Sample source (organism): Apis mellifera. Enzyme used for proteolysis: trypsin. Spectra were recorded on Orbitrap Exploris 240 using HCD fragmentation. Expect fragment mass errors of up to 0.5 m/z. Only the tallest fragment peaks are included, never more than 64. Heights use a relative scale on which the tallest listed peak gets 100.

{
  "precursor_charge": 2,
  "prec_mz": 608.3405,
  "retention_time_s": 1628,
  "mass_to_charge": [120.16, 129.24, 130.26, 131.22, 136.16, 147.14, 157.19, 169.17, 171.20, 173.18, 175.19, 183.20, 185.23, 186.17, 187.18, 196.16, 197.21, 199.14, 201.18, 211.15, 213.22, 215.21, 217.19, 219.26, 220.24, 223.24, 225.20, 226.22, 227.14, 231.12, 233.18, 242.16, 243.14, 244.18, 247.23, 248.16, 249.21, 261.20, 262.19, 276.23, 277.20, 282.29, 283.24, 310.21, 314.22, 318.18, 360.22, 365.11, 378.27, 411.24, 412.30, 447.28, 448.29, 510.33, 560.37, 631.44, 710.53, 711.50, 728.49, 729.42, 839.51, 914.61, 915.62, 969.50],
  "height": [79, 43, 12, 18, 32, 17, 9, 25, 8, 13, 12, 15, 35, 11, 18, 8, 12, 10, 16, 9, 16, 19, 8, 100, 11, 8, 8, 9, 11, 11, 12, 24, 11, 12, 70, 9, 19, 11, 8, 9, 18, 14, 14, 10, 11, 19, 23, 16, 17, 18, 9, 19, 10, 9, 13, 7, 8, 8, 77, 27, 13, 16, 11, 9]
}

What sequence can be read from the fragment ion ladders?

Precursor m/z = 608.3405, charge = 2+, neutral mass = 1214.666 Da.

Take water plus a proton (19.018) as the start and read the y series from the C-terminus:
y1 147.14: +128.12 = K/Q
y2 261.20: +114.06 = N
y3 318.18: +56.98 = G
y4 447.28: +129.10 = E
y5 560.37: +113.09 = L/I
y6 631.44: +71.07 = A
y7 728.49: +97.05 = P
y9 969.50: +241.01 = maybe K/Q + L/I; order not shown
Subtracting the last y ion from MH+: 246.17 = maybe D + M, or F + V, or M(+15.99) + V; order not shown

Take a proton (1.007) as the start and read the b series from the N-terminus:
b2 247.23: +246.22 = maybe D + M, or F + V, or M(+15.99) + V; order not shown
b3 360.22: +112.99 = L/I

Joining the ladders at b 360.22 and y 728.49: 127.97 = K/Q

The steps fix [gap 246.22]L(K/Q)PALEGN(K/Q), where a mass stands for residues that they leave open. Read L as L or I.

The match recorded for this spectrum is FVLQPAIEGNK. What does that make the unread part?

246.22 = FV (calculated 246.137)
The peptide's calculated mass is 1214.666 Da.

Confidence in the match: 0.99
Peak annotations:
y1	147.14
y2	261.20
y3	318.18
y4	447.28
y5	560.37
y6	631.44
y7	728.49
y9	969.50
b2	247.23
b3	360.22
y1-H2O	129.24
y2-NH3	244.18
y7-H2O	710.53
y8-NH3	839.51
a2	219.26
y7 iso1	729.42